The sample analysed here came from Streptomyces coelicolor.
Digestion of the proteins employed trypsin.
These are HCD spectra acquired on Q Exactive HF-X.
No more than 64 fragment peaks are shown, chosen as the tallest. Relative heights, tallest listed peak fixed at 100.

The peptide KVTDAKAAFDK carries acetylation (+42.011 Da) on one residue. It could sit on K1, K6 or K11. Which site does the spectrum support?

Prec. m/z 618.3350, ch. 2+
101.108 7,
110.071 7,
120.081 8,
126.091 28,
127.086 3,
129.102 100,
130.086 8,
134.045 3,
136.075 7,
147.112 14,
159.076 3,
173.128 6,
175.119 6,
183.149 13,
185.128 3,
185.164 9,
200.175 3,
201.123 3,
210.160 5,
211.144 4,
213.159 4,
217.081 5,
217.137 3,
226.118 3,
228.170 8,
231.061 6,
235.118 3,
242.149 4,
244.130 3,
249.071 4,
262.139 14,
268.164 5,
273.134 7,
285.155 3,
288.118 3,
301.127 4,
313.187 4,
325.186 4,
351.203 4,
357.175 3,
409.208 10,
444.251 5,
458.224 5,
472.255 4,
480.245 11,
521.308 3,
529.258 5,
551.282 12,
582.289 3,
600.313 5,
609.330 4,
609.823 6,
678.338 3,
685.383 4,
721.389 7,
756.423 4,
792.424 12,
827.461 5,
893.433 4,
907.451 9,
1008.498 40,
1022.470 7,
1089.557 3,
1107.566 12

Judged by y7 at 792.424, y9 at 1008.498 and y10 at 1107.566, the fit is to K6 and not to K1. When tested against y1 at 147.112, y2 at 262.139 and y5 at 551.282, the placement at K6 holds and the placement at K11 does not. The residue carrying it is K6: KVTDAK(+42.01)AAFDK.

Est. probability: 0.99
Explained peaks: a1 101.11, F immonium 120.08, K(ac)-NH3 immonium 126.09, y1-H2O 129.10, y1-NH3 130.09, y1 147.11, internal-VT-CO 173.13, a2 200.18, internal-VT 201.12, b2-H2O 210.16, b2-NH3 211.14, internal-TD 217.08, b2 228.17, internal-AK(+42.01) 242.15, y2-H2O 244.13, y2 262.14, internal-TDA 288.12, internal-AK(+42.01)A 313.19, internal-DAK(+42.01) 357.18, y3 409.21, internal-TDAK(+42.01) 458.22, y4 480.25, y5 551.28, precursor-H2O^2 609.33, precursor-NH3^2 609.82, b6 685.38, y6 721.39, b7 756.42, y7 792.42, b8 827.46, y8 907.45, y9 1008.50, b10 1089.56, y10 1107.57